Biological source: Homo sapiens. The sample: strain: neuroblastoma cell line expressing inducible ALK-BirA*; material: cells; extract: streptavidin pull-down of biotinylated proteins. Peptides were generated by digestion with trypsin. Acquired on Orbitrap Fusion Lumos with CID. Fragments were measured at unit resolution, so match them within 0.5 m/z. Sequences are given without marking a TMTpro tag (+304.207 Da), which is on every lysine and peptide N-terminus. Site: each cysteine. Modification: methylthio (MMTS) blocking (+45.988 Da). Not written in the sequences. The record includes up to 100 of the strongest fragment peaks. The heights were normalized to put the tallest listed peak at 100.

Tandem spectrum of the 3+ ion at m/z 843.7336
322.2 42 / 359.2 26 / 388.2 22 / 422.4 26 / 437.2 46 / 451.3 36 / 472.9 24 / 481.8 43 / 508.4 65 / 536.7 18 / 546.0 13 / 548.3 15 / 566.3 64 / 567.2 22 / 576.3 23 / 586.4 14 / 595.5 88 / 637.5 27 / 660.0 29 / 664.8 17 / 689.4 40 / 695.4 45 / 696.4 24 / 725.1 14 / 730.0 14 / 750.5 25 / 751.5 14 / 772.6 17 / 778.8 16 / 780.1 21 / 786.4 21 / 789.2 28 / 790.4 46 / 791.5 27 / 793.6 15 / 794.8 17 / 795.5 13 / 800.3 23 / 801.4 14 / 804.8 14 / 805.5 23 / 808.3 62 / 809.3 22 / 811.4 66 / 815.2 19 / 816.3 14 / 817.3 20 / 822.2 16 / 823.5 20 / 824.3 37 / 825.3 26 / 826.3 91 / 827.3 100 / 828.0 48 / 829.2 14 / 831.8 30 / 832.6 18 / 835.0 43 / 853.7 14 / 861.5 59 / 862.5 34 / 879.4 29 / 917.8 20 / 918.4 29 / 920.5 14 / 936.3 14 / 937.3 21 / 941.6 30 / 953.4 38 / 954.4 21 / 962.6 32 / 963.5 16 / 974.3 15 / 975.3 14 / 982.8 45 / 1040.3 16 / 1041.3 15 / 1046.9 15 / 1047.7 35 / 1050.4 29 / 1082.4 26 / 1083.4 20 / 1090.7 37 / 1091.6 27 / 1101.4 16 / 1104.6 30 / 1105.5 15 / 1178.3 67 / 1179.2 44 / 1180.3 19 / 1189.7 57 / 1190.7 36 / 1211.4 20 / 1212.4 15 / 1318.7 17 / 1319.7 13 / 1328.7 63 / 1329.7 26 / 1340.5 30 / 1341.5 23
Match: AAELTATQVEEEEEEEDFR [0.99]
Mods: only the fixed ones | Elemental formula: C100[13C]7H166N24[15N]2O44 | Precursor mass error: +2.5 ppm | Bonds covered: 16 of 18 | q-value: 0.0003 | Protein match: WD repeat and HMG-box DNA-binding protein 1 (WDHD1, O75717) | Order not shown by the fragments: A1-E3
Identified fragments: 322.2: y2, 437.2: y3, 566.3: y4, 567.2: y4 isotope, 576.3: b3, 595.5: b9 2+, 660.0: b10 2+, 689.4: b4, 695.4: y5, 696.4: y5 isotope, 790.4: b5, 791.5: b5 isotope, 824.3: y6, 835.0: y13 2+, 853.7: b13 2+, 861.5: b6, 862.5: b6 isotope, 936.3: y7-NH3, 953.4: y7, 954.4: y7 isotope, 962.6: b7, 963.5: b7 isotope, 982.8: b15 2+, 1046.9: b16 2+, 1082.4: y8, 1083.4: y8 isotope, 1090.7: b8, 1091.6: b8 isotope, 1104.6: b17 2+, 1178.3: b18 2+, 1189.7: b9, 1190.7: b9 isotope, 1211.4: y9, 1212.4: y9 isotope, 1318.7: b10, 1319.7: b10 isotope, 1340.5: y10, 1341.5: y10 isotope